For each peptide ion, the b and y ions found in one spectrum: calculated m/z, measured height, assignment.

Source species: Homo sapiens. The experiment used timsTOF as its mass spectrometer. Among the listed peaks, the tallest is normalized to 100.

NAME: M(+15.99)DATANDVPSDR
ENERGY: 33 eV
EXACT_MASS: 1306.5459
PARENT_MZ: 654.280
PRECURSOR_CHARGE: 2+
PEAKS
    263.070 | 14 (b2)
    334.107 | 54 (b3)
    377.178 | 26 (y3)
    435.154 | 36 (b4)
    474.231 | 100 (y4)
    506.192 | 34 (b5)
    573.299 | 48 (y5)
    620.234 | 14 (b6)
    688.326 | 30 (y6)
    735.261 | 20 (b7)
    802.369 | 52 (y7)
    834.330 | 16 (b8)
    873.406 | 50 (y8)
    974.454 | 58 (y9)
    1045.491 | 30 (y10)
    1160.518 | 19 (y11)
END

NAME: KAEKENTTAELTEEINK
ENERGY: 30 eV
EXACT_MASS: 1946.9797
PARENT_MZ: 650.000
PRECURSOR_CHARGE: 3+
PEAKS
    457.277 | 46 (b4)
    608.314 | 100 (b11²⁺)
    632.325 | 41 (y5)
    681.841 | 55 (y12²⁺)
    733.373 | 43 (y6)
    846.457 | 52 (y7)
    902.458 | 37 (b8)
    975.499 | 16 (y8)
END

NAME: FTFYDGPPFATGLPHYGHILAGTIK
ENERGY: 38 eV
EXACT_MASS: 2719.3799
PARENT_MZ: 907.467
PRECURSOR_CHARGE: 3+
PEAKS
    249.123 | 69 (b2)
    396.192 | 84 (b3)
    418.266 | 35 (y4)
    426.769 | 53 (y8²⁺)
    489.303 | 47 (y5)
    559.255 | 100 (b4)
    653.867 | 53 (y12²⁺)
    674.282 | 93 (b5)
    715.471 | 37 (y7)
    731.304 | 36 (b6)
    738.920 | 66 (y14²⁺)
    789.444 | 41 (y15²⁺)
    824.962 | 87 (y16²⁺)
    828.356 | 26 (b7)
    898.496 | 65 (y17²⁺)
    909.552 | 37 (y9)
    947.023 | 56 (y18²⁺)
    995.549 | 64 (y19²⁺)
    1003.465 | 37 (b18²⁺)
    1024.060 | 66 (y20²⁺)
    1072.615 | 35 (y10)
    1081.573 | 98 (y21²⁺)
    1143.515 | 32 (b10)
    1163.105 | 81 (y22²⁺)
    1231.102 | 71 (b23²⁺)
    1236.639 | 49 (y23²⁺)
    1306.727 | 30 (y12)
    1476.832 | 63 (y14)
END

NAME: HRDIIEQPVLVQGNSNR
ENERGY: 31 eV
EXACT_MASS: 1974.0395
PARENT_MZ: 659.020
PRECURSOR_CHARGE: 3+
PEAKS
    376.194 | 44 (y3)
    382.706 | 29 (b6²⁺)
    495.262 | 42 (b8²⁺)
    542.299 | 74 (y10²⁺)
    544.796 | 100 (b9²⁺)
    547.258 | 86 (y5)
    675.317 | 25 (y6)
    764.405 | 44 (b6)
    774.385 | 47 (y7)
    887.469 | 76 (y8)
    892.464 | 22 (b7)
    989.516 | 84 (b8)
    1088.585 | 48 (b9)
END

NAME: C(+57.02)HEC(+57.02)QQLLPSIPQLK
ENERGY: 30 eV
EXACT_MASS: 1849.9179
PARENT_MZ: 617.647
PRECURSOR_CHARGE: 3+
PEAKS
    358.118 | 82 (b5²⁺)
    391.742 | 29 (y7²⁺)
    422.147 | 100 (b6²⁺)
    427.139 | 46 (b3)
    478.689 | 15 (b7²⁺)
    485.308 | 79 (y4)
    535.231 | 55 (b8²⁺)
    587.170 | 39 (b4)
    598.392 | 41 (y5)
    685.424 | 50 (y6)
    715.229 | 46 (b5)
    782.477 | 53 (y7)
    843.287 | 69 (b6)
    895.561 | 34 (y8)
    956.371 | 34 (b7)
    1008.645 | 39 (y9)
    1069.455 | 15 (b8)
END

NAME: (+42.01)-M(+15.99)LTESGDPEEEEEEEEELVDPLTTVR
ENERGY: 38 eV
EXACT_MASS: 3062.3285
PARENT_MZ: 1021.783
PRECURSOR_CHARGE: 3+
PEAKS
    375.235 | 26 (y3)
    476.283 | 74 (y4)
    571.824 | 24 (y10²⁺)
    589.367 | 32 (y5)
    686.420 | 71 (y6)
    801.446 | 100 (y7)
    894.431 | 35 (y15²⁺)
    900.515 | 37 (y8)
    1013.599 | 69 (y9)
    1136.521 | 43 (y19²⁺)
    1142.642 | 46 (y10)
    1271.684 | 27 (y11)
    1400.727 | 16 (y12)
    1658.812 | 22 (y14)
END

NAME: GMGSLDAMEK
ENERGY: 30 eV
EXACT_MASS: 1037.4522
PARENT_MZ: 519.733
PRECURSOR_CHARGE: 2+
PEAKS
    407.196 | 100 (y3)
    446.207 | 21 (b5)
    478.233 | 78 (y4)
    593.260 | 59 (y5)
    706.344 | 73 (y6)
    793.376 | 46 (y7)
    850.398 | 78 (y8)
END

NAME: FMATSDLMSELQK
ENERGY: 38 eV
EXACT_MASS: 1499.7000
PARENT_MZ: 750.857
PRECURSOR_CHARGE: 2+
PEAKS
    279.116 | 38 (b2)
    350.153 | 36 (b3)
    517.298 | 34 (y4)
    604.330 | 14 (y5)
    653.260 | 100 (b6)
    735.371 | 31 (y6)
    848.455 | 17 (y7)
    963.482 | 35 (y8)
    984.417 | 26 (b9)
    1050.514 | 33 (y9)
    1151.561 | 34 (y10)
    1222.598 | 27 (y11)
END

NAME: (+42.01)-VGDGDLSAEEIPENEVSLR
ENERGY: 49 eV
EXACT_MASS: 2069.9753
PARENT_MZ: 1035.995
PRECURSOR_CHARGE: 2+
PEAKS
    375.235 | 24 (y3)
    474.303 | 22 (y4)
    603.346 | 21 (y5)
    686.299 | 31 (b7)
    717.389 | 30 (y6)
    846.432 | 63 (y7)
    886.379 | 30 (b9)
    943.484 | 100 (y8)
    1015.421 | 9 (b10)
    1056.568 | 8 (y9)
    1128.505 | 24 (b11)
    1185.611 | 44 (y10)
    1385.691 | 19 (y12)
    1472.723 | 38 (y13)
END

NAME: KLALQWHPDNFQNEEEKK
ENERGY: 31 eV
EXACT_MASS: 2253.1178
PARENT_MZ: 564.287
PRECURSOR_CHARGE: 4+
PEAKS
    388.693 | 100 (y6²⁺)
    404.250 | 29 (y3)
    533.293 | 37 (y4)
    545.296 | 58 (b9²⁺)
    554.366 | 35 (b5)
    602.317 | 47 (b10²⁺)
    662.336 | 24 (y5)
    689.318 | 88 (y11²⁺)
    739.881 | 53 (b12²⁺)
    740.445 | 19 (b6)
    776.378 | 45 (y6)
    877.504 | 11 (b7)
    904.437 | 58 (y7)
    990.466 | 6 (b16²⁺)
    1280.575 | 20 (y10)
END

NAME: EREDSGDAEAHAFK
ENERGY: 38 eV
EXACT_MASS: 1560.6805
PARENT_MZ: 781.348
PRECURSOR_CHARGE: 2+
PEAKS
    502.277 | 88 (y4)
    530.221 | 80 (b4)
    573.314 | 31 (y5)
    617.253 | 100 (b5)
    702.357 | 12 (y6)
    773.394 | 80 (y7)
    789.301 | 76 (b7)
    860.338 | 61 (b8)
    989.381 | 46 (b9)
    1060.418 | 75 (b10)
    1147.501 | 32 (y11)
    1197.477 | 49 (b11)
    1268.514 | 54 (b12)
END

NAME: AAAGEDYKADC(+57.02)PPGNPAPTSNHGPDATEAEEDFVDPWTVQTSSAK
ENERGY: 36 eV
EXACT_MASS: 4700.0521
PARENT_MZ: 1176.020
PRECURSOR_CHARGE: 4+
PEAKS
    305.182 | 15 (y3)
    392.214 | 38 (y4)
    515.210 | 58 (b6)
    552.788 | 7 (y10²⁺)
    610.301 | 74 (y11²⁺)
    621.320 | 50 (y6)
    625.261 | 70 (b12²⁺)
    659.836 | 95 (y12²⁺)
    673.788 | 62 (b13²⁺)
    702.298 | 34 (b14²⁺)
    720.389 | 54 (y7)
    733.370 | 67 (y13²⁺)
    759.320 | 74 (b15²⁺)
    821.436 | 40 (y8)
    855.404 | 62 (y15²⁺)
    992.432 | 22 (b10)
    1104.568 | 46 (y10)
    1152.463 | 100 (b11)
    1219.595 | 54 (y11)
    1281.551 | 62 (b26²⁺)
    1318.664 | 46 (y12)
    1592.721 | 37 (y30²⁺)
END

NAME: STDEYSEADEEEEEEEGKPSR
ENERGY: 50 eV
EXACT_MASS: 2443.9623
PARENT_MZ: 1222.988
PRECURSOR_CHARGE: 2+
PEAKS
    359.204 | 100 (y3)
    544.320 | 91 (y5)
    812.294 | 31 (b7)
    1385.486 | 58 (b12)
    1447.618 | 52 (y12)
END

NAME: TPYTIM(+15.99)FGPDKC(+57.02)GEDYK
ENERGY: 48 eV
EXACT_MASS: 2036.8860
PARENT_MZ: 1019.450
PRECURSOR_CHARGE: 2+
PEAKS
    362.171 | 80 (b3)
    463.219 | 100 (b4)
    576.303 | 52 (b5)
    611.267 | 69 (y5)
    771.298 | 49 (y6)
    1111.472 | 72 (y9)
    1267.603 | 30 (b11)
    1315.562 | 75 (y11)
END